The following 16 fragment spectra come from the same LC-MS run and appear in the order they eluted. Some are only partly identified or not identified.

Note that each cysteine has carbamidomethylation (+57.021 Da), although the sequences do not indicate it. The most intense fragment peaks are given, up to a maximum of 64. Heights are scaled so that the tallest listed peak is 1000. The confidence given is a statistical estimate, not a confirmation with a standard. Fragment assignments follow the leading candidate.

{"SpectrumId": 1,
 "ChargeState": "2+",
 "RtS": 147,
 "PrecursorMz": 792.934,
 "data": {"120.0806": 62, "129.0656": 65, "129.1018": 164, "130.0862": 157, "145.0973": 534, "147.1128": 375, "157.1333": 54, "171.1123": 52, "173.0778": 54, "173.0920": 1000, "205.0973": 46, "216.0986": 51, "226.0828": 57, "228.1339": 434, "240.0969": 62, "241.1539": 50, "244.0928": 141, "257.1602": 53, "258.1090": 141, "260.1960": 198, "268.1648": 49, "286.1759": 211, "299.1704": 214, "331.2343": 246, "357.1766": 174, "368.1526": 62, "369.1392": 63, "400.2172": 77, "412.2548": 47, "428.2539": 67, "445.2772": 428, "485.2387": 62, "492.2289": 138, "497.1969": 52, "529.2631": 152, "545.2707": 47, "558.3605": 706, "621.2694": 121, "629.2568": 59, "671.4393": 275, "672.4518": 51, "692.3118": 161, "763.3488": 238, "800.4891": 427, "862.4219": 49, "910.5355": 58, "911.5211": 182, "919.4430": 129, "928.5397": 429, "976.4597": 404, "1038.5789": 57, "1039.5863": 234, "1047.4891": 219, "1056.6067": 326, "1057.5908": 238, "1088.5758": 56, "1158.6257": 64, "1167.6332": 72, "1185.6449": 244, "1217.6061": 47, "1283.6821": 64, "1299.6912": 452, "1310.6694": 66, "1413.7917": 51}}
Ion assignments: 147.1128 (y1); 260.1960 (y2); 331.2343 (y3); 445.2772 (y4); 558.3605 (y5); 671.4393 (y6); 800.4891 (y7); 928.5397 (y8); 1056.6067 (y9); 1185.6449 (y10); 1299.6912 (y11); 173.0920 (b2); 286.1759 (b3); 400.2172 (b4); 529.2631 (b5); 129.1018 (y1-H2O); 130.0862 (y1-NH3); 428.2539 (y4-NH3); 910.5355 (y8-H2O); 911.5211 (y8-NH3); 1039.5863 (y9-NH3); 1167.6332 (y10-H2O); 268.1648 (b3-H2O); 145.0973 (a2); 216.0986 (int(NE-CO)); 226.0828 (int(NE-H2O)); 228.1339 (int(LN)); 240.0969 (int(EQ-H2O)); 244.0928 (int(NE)); 258.1090 (int(EQ)); 299.1704 (int(ALN)); 357.1766 (int(LNE)); 412.2548 (int(ILNA)); 485.2387 (int(LNEQ))
Candidate peptides:
#1 TALNEQQEILNALK	very high
Mods: none | Molecular formula: C68H117N19O24 | Monoisotopic mass: 1583.8519 Da | Bond coverage: 12 of 13 | Order not shown by the fragments: T1-A2
Likely also present: FGVSATPTVVAGAAVAGGVAAESEEK, 3+, precursor 792.41. Ions: 205.0973 (b2); 492.2289 (y4); 621.2694 (y5); 692.3118 (y6); 763.3488 (y7); 976.4597 (y10); 1047.4891 (y11); 1217.6061 (y13)

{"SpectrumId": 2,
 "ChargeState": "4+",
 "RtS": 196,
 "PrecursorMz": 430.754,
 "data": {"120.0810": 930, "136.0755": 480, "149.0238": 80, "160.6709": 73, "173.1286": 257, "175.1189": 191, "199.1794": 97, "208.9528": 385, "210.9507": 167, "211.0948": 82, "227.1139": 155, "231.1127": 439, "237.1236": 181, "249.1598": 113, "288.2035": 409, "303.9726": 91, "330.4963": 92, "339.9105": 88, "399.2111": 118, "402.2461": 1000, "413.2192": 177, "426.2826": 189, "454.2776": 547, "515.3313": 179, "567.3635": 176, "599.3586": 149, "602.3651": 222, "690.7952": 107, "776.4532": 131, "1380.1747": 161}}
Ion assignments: 776.4532 (y6); 454.2776 (b4); 567.3635 (b5); 599.3586 (y5-CH4SO); 227.1139 (b2-NH3); 426.2826 (a4); 136.0755 (imm(Y))
Candidate peptides:
#1 SRPLLTYILNM[Oxidation]VRK	low

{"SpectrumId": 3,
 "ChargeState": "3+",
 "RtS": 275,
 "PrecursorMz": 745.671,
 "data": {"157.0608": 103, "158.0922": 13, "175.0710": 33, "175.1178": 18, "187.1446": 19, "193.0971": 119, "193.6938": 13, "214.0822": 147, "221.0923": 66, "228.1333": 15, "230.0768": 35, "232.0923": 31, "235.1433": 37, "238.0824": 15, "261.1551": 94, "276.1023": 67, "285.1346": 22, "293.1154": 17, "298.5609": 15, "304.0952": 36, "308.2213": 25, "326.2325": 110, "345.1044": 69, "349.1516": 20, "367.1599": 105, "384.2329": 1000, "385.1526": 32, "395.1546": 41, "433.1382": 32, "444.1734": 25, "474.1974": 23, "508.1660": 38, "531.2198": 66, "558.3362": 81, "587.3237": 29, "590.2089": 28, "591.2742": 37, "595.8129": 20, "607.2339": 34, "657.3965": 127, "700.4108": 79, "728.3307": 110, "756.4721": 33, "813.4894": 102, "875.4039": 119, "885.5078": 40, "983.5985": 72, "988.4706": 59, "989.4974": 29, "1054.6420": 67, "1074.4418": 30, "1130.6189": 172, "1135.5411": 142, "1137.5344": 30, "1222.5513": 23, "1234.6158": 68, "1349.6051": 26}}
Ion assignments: 261.1551 (y2); 591.2742 (y5); 728.3307 (y6); 875.4039 (y7); 988.4706 (y8); 1135.5411 (y9); 1234.6158 (y10); 175.0710 (b2); 232.0923 (b3); 395.1546 (b4); 157.0608 (b2-H2O); 214.0822 (b3-H2O); 367.1599 (a4); 345.1044 (int(DND)); 444.1734 (int(VDND)); 508.1660 (int(DNDY))
Candidate peptides:
#1 SSGYVDNDYVFLFHNTDNK	very high
Mods: none | Molecular formula: C100H139N25O34 | Monoisotopic mass: 2233.9916 Da | Bond coverage: 10 of 18 | Order not shown by the fragments: V5-Y9, N15-D17, N18-K19

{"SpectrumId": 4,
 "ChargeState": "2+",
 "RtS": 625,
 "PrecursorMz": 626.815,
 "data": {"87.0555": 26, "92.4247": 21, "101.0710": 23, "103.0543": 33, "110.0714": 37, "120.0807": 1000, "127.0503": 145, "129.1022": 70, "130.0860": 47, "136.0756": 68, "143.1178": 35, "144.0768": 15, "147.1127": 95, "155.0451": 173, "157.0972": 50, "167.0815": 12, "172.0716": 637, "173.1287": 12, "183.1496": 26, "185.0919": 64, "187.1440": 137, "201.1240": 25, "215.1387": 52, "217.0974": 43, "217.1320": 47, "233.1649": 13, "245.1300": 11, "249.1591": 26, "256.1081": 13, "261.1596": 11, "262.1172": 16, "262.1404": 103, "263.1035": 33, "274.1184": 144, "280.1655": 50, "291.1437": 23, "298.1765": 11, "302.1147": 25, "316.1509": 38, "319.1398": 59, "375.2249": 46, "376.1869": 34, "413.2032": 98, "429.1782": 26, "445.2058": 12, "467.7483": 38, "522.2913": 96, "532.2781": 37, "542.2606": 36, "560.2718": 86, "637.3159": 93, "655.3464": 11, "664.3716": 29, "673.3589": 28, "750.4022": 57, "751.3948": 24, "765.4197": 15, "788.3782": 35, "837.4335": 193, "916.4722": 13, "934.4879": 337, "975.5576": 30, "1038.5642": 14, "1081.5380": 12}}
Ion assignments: 147.1127 (y1); 262.1404 (y2); 375.2249 (y3); 522.2913 (y4); 637.3159 (y5); 750.4022 (y6); 837.4335 (y7); 934.4879 (y8); 467.7483 (y8 2+); 172.0716 (b2); 319.1398 (b3); 129.1022 (y1-H2O); 130.0860 (y1-NH3); 916.4722 (y8-H2O); 532.2781 (y9-H2O 2+); 155.0451 (b2-NH3); 302.1147 (b3-NH3); 144.0768 (a2); 291.1437 (a3); 157.0972 (int(PS-CO)); 167.0815 (int(PS-H2O)); 173.1287 (int(SI-CO)); 185.0919 (int(PS)); 201.1240 (int(SI)); 217.1320 (int(FP-CO)); 233.1649 (int(FI-CO)); 245.1300 (int(FP)); 261.1596 (int(FI)); 262.1172 (int(NF)); 263.1035 (int(DF)); 280.1655 (int(PSI-H2O)); 298.1765 (int(PSI)); 316.1509 (int(SID)); 376.1869 (int(IDF)); 413.2032 (int(PSID)); 560.2718 (int(PSIDF)); 673.3589 (int(PSIDFI)); 87.0555 (imm(N)); 120.0807 (imm(F))
Candidate peptides:
#1 GNFPSIDFIDK	very high
Mods: none | Molecular formula: C58H85N13O18 | Monoisotopic mass: 1251.6136 Da | Bond coverage: 9 of 10 | Order not shown by the fragments: G1-N2

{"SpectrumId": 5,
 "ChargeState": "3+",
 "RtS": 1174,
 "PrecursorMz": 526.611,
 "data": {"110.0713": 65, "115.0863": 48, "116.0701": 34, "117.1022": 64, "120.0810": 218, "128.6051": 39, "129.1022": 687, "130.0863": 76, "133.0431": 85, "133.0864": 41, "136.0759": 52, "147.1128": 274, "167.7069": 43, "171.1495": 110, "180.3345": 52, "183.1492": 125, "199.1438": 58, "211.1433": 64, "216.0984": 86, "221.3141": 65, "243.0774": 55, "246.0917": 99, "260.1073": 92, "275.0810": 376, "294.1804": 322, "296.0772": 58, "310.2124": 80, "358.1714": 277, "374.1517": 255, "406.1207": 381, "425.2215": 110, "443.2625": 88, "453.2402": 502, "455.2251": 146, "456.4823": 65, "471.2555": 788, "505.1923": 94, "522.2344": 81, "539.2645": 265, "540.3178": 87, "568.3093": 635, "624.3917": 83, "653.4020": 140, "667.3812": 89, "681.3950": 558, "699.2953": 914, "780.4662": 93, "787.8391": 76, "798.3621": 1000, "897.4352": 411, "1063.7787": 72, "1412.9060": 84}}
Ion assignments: 147.1128 (y1); 294.1804 (y2); 425.2215 (y3); 539.2645 (y4); 699.2953 (y5); 798.3621 (y6); 897.4352 (y7); 358.1714 (b3); 471.2555 (b4); 568.3093 (b5); 681.3950 (b6); 780.4662 (b7); 129.1022 (y1-H2O); 130.0863 (y1-NH3); 522.2344 (y4-NH3); 453.2402 (b4-H2O); 443.2625 (a4); 540.3178 (a5); 653.4020 (a6); 171.1495 (int(VV-CO)); 183.1492 (int(LP-CO)); 199.1438 (int(VV)); 211.1433 (int(LP)); 246.0917 (int(NM)); 260.1073 (int(VC)); 275.0810 (int(CN)); 310.2124 (int(PIV)); 374.1517 (int(VCN)); 406.1207 (int(CNM)); 505.1923 (int(VCNM)); 120.0810 (imm(F)); 133.0431 (imm(C(cam)))
Candidate peptides:
#1 DNKLPIVVCNMFK	very high
Mods: only the fixed ones | Molecular formula: C70H116N18O19S2 | Monoisotopic mass: 1576.8106 Da | Bond coverage: 10 of 12 | Order not shown by the fragments: D1-K3

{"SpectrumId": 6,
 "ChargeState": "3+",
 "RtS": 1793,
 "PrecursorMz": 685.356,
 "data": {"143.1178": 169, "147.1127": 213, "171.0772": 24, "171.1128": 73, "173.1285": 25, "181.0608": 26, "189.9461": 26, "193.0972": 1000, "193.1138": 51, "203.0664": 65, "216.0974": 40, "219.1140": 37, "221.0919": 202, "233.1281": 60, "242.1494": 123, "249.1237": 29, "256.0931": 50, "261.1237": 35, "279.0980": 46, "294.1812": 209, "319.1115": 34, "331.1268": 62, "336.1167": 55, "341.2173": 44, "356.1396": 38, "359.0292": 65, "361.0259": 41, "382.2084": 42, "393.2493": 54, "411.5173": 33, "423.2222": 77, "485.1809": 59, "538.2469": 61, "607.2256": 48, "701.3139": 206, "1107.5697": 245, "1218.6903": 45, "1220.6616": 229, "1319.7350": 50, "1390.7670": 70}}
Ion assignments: 147.1127 (y1); 294.1812 (y2); 393.2493 (y3); 1107.5697 (y9); 1220.6616 (y10); 1319.7350 (y11); 1390.7670 (y12); 221.0919 (b2); 336.1167 (b3); 193.0972 (a2); 143.1178 (int(GL-CO)); 171.1128 (int(GL)); 203.0664 (int(DS)); 216.0974 (int(SAG)); 242.1494 (int(AGL)); 279.0980 (int(YD)); 331.1268 (int(DSAG)); 341.2173 (int(GLAV))
Candidate peptides:
#1 GYDSAGLAVLSNDRLEVFK	very high
Mods: none | Molecular formula: C91H144N24O30 | Monoisotopic mass: 2053.0480 Da | Bond coverage: 9 of 18 | Order not shown by the fragments: G1-Y2, S4-L7, S11-E16

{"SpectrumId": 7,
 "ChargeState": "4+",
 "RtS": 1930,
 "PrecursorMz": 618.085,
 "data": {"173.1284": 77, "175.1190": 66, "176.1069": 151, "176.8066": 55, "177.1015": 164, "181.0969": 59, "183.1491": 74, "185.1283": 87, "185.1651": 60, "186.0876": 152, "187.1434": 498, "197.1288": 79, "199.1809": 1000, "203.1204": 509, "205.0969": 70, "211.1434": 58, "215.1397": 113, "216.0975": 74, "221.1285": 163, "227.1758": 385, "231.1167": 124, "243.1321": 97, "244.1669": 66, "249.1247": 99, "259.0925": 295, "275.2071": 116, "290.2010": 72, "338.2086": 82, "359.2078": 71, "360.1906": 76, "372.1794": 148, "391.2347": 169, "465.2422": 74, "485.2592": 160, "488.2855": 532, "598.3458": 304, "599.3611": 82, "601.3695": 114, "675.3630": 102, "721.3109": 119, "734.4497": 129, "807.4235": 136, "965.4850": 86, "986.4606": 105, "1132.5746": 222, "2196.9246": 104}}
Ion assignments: 275.2071 (y2); 1132.5746 (y9); 227.1758 (b2); 485.2592 (b4); 598.3458 (b5); 465.2422 (y7-H2O 2+); 338.2086 (b3-H2O); 199.1809 (a2); 372.1794 (int(IEE))
Candidate peptides:
#1 LIEELIANSQLIANEEEREKK	high
Mods: none | Molecular formula: C106H181N29O38 | Monoisotopic mass: 2468.3122 Da | Bond coverage: 5 of 20 | Order not shown by the fragments: I6-I12, A13-E19

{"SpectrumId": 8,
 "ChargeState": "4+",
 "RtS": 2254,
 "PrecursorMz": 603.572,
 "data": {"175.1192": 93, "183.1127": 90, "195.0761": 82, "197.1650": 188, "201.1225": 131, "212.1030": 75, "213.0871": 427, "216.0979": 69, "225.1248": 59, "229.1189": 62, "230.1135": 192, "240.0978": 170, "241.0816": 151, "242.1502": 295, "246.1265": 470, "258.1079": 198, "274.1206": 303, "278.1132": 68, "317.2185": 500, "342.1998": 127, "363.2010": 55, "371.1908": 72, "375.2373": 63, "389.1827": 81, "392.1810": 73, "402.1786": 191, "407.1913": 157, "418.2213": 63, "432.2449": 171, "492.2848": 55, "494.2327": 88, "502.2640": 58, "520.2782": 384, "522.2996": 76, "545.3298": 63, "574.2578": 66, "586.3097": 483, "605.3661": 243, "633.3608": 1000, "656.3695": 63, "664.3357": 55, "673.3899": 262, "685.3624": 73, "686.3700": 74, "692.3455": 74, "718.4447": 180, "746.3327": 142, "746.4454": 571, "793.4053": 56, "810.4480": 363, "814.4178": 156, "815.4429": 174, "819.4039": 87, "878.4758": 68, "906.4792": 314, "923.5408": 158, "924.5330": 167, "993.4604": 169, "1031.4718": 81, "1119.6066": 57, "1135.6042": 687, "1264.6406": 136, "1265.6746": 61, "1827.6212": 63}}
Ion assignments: 317.2185 (y3); 432.2449 (y4); 545.3298 (y5); 673.3899 (y6); 810.4480 (y7); 923.5408 (y8); 1135.6042 (y10); 1264.6406 (y11); 407.1913 (b3); 520.2782 (b4); 633.3608 (b5); 746.4454 (b6); 906.4792 (b7); 656.3695 (y6-NH3); 389.1827 (b3-H2O); 502.2640 (b4-H2O); 492.2848 (a4); 605.3661 (a5); 878.4758 (a7); 201.1225 (int(DL-CO)); 213.0871 (int(PD)); 229.1189 (int(DL)); 230.1135 (int(QE-CO)); 240.0978 (int(QE-H2O)); 242.1502 (int(LQ)); 246.1265 (int(LC-CO)); 258.1079 (int(QE)); 274.1206 (int(LC)); 342.1998 (int(DLI)); 371.1908 (int(LQE)); 392.1810 (int(YDL)); 402.1786 (int(CLQ)); 494.2327 (int(DIHQ))
Candidate peptides:
#1 KYDLILCLQEPDIHQIDGLK	very high
Mods: only the fixed ones | Molecular formula: C108H175N27O33S | Monoisotopic mass: 2410.2566 Da | Bond coverage: 13 of 19 | Order not shown by the fragments: K1-D3, L8-Q9, P11-D12, G18-K20

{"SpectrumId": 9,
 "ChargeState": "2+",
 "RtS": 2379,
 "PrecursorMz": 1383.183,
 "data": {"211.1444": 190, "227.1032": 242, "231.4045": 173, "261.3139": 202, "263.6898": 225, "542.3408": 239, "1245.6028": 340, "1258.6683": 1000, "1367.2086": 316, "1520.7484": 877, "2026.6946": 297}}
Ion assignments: 1258.6683 (y11); 1520.7484 (y13); 1245.6028 (b12); 211.1444 (int(PI)); 227.1032 (int(PE))
Candidate peptides:
#1 SASPEPIYATIDFDEANQAGFPLRR	low

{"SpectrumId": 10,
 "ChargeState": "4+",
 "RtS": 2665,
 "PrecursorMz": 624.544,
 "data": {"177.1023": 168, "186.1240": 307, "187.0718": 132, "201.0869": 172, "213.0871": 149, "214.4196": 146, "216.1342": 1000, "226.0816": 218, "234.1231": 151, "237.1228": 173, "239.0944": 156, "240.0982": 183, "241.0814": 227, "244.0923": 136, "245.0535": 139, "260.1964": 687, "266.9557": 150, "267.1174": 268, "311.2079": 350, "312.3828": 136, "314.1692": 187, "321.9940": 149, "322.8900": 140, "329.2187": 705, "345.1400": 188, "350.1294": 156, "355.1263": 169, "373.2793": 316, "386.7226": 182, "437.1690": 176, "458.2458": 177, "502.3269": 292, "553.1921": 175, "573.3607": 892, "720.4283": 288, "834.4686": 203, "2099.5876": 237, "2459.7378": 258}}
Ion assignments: 260.1964 (y2); 373.2793 (y3); 502.3269 (y4); 573.3607 (y5); 720.4283 (y6); 834.4686 (y7); 216.1342 (b2); 329.2187 (b3); 311.2079 (b3-H2O); 201.0869 (int(AE)); 213.0871 (int(PD)); 244.0923 (int(DQ)); 314.1692 (int(AEL))
Candidate peptides:
#1 SKIPDDQNFNDEEENFAELLK	high
Mods: none | Molecular formula: C108H163N27O41 | Monoisotopic mass: 2494.1500 Da | Bond coverage: 8 of 20 | Order not shown by the fragments: S1-K2, P4-E14, L20-K21

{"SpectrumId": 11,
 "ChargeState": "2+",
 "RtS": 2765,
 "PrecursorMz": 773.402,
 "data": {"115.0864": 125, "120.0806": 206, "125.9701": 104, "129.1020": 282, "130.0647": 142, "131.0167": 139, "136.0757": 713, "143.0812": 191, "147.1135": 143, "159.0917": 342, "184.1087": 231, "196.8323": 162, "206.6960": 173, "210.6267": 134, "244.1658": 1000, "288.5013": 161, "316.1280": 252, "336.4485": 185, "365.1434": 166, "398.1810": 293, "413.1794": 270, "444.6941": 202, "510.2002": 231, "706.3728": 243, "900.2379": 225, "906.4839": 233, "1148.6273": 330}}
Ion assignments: 147.1135 (y1); 244.1658 (y2); 706.3728 (y6); 906.4839 (y8); 1148.6273 (y10); 398.1810 (b3); 129.1020 (y1-H2O); 510.2002 (b4-NH3); 184.1087 (a2); 316.1280 (int(WE)); 413.1794 (int(PWE)); 136.0757 (imm(Y)); 159.0917 (imm(W))
Candidate peptides:
#1 NPWEIVTGEIYPK	high
Mods: none | Molecular formula: C73H108N16O21 | Monoisotopic mass: 1544.7875 Da | Bond coverage: 5 of 12 | Order not shown by the fragments: N1-W3, E4-I5, V6-T7, G8-Y11

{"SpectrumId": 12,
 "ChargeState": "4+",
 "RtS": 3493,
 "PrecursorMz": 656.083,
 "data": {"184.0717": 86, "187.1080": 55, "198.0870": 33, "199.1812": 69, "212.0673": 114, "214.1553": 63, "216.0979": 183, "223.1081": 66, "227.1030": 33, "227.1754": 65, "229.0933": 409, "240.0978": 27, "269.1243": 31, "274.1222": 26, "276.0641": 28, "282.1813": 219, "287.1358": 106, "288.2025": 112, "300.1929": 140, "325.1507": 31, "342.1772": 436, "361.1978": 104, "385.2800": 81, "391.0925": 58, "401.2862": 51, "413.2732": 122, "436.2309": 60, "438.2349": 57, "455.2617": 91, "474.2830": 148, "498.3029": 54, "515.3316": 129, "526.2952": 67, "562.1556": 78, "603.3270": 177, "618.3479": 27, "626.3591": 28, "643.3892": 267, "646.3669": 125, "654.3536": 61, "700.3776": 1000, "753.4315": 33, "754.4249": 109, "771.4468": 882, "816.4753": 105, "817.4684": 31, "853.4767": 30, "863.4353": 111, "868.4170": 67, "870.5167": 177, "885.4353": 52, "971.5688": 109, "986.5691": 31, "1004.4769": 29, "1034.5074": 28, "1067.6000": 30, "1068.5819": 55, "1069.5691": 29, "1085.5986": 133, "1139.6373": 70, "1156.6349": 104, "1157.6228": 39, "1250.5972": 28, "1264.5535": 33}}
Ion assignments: 288.2025 (y2); 401.2862 (y3); 515.3316 (y4); 643.3892 (y5); 771.4468 (y6); 870.5167 (y7); 971.5688 (y8); 1085.5986 (y9); 1156.6349 (y10); 229.0933 (b2); 342.1772 (b3); 455.2617 (b4); 526.2952 (b5); 654.3536 (b6); 885.4353 (b9); 1250.5972 (b12); 498.3029 (y4-NH3); 626.3591 (y5-NH3); 754.4249 (y6-NH3); 853.4767 (y7-NH3); 1067.6000 (y9-H2O); 1068.5819 (y9-NH3); 212.0673 (b2-NH3); 325.1507 (b3-NH3); 438.2349 (b4-NH3); 868.4170 (b9-NH3); 198.0870 (int(QS-H2O)); 199.1812 (int(IL-CO)); 216.0979 (int(QS)); 227.1754 (int(IL)); 269.1243 (int(AQS-H2O)); 287.1358 (int(AQS))
Candidate peptides:
#1 NNILAQSGSYAMSQANTVQQNILR	very high
Mods: none | Molecular formula: C109H181N35O38S | Monoisotopic mass: 2620.3027 Da | Bond coverage: 16 of 23 | Order not shown by the fragments: S7-S9, Y10-M12, S13-Q14, L23-R24

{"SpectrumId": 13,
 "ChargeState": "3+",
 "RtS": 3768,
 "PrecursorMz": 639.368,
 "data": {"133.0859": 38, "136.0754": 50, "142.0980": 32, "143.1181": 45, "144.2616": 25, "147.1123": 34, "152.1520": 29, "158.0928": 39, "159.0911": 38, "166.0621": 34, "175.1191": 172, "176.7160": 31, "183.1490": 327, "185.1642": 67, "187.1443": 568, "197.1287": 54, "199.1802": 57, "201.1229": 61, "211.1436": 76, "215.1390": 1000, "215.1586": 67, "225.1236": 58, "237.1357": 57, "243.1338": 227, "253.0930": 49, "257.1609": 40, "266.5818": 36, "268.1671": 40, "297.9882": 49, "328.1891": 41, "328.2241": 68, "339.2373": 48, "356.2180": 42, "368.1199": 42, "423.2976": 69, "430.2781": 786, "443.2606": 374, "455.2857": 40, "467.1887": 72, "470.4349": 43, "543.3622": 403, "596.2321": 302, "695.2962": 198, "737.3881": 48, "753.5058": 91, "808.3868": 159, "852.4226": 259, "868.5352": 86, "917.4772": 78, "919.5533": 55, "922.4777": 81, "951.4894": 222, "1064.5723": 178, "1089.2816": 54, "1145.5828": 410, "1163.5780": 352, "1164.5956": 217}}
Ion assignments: 175.1191 (y1); 430.2781 (y4); 543.3622 (y5); 753.5058 (y7); 868.5352 (y8); 243.1338 (b2); 356.2180 (b3); 158.0928 (y1-NH3); 257.1609 (y2-NH3); 225.1236 (b2-H2O); 917.4772 (b8-H2O); 1145.5828 (b10-H2O); 215.1390 (a2); 328.2241 (a3); 183.1490 (int(LP-CO)); 211.1436 (int(LP)); 237.1357 (int(VH)); 253.0930 (int(HD)); 268.1671 (int(PLG)); 368.1199 (int(HDD)); 467.1887 (int(VHDD))
Candidate peptides:
#1 ELLIVHDDLDLPLGVVR	high
Mods: none | Molecular formula: C87H146N22O26 | Monoisotopic mass: 1915.0779 Da | Bond coverage: 7 of 16 | Order not shown by the fragments: E1-L2, I4-L9, L11-P12, G14-V16
Likely also present: TLLVDFFPQAK, 2+, precursor 639.86. Ions: 147.1123 (y1); 443.2606 (y4); 852.4226 (y7); 951.4894 (y8); 1064.5723 (y9)

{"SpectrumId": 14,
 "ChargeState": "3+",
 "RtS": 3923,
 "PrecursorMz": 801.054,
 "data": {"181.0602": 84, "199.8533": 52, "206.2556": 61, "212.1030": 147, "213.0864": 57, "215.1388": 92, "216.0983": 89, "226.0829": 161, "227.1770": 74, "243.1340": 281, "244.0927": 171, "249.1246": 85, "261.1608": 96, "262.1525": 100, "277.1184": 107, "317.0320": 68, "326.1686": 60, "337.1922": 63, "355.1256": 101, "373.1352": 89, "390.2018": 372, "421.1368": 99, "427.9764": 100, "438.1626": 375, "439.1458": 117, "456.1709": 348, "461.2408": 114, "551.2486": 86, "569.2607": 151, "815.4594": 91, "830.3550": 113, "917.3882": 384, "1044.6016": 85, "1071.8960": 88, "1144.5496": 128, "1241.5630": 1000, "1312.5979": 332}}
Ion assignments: 830.3550 (y6); 917.3882 (y7); 1241.5630 (y10); 1312.5979 (y11); 244.0927 (b2); 373.1352 (b3); 226.0829 (b2-H2O); 355.1256 (b3-H2O); 456.1709 (b4-H2O); 569.2607 (b5-H2O); 216.0983 (a2); 212.1030 (int(PN)); 215.1388 (int(TI)); 227.1770 (int(IL)); 243.1340 (int(LE)); 249.1246 (int(EF-CO)); 261.1608 (int(FI)); 277.1184 (int(EF)); 390.2018 (int(LEF)); 461.2408 (int(EFIA))
Candidate peptides:
#1 ENETILEFIAPNLSCHTQER	high
Mods: only the fixed ones | Molecular formula: C102H161N29O36S | Monoisotopic mass: 2400.1380 Da | Bond coverage: 6 of 19 | Order not shown by the fragments: E1-N2, T4-I9, P11-L13, C15-R20

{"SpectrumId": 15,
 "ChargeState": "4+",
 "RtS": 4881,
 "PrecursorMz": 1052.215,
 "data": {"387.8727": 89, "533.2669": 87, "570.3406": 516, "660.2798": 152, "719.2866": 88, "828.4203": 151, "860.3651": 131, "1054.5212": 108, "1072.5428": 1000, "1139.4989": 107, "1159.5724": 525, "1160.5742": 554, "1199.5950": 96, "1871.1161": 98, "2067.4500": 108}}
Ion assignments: 570.3406 (y5); 828.4203 (y7); 1072.5428 (y9); 1159.5724 (y10); 860.3651 (b7); 1054.5212 (y9-H2O); 660.2798 (int(PNFWD)); 1160.5742 (y10 isotope)
Candidate peptides:
#1 FNSHTSWPIGAGHGCIGCSEPNFWDTMSPFEEPLANR	low

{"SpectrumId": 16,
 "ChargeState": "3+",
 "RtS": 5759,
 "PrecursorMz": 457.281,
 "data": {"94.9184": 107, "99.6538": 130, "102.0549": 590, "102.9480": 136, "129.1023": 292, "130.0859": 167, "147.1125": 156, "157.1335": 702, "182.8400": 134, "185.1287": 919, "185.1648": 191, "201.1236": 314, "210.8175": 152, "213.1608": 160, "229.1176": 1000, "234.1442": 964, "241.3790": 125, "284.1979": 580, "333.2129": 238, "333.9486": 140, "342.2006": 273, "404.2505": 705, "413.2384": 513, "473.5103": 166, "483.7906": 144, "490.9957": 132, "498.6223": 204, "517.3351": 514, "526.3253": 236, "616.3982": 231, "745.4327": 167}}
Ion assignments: 147.1125 (y1); 234.1442 (y2); 333.2129 (y3); 404.2505 (y4); 517.3351 (y5); 616.3982 (y6); 745.4327 (y7); 185.1287 (b2); 284.1979 (b3); 413.2384 (b4); 526.3253 (b5); 129.1023 (y1-H2O); 130.0859 (y1-NH3); 157.1335 (a2); 185.1648 (int(LV-CO)); 201.1236 (int(VE-CO)); 213.1608 (int(LV)); 229.1176 (int(VE)); 342.2006 (int(LVE)); 102.0549 (imm(E))
Candidate peptides:
#1 ALVELVEVLAVSK	very high
Mods: none | Molecular formula: C63H112N14O19 | Monoisotopic mass: 1368.8228 Da | Bond coverage: 11 of 12 | Order not shown by the fragments: A1-L2

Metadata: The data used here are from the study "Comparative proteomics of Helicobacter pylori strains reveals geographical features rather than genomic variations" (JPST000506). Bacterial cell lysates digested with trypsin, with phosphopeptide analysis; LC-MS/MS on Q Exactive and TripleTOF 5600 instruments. Sample conditions: organism: Helicobacter pylori. Digestion of the proteins employed trypsin.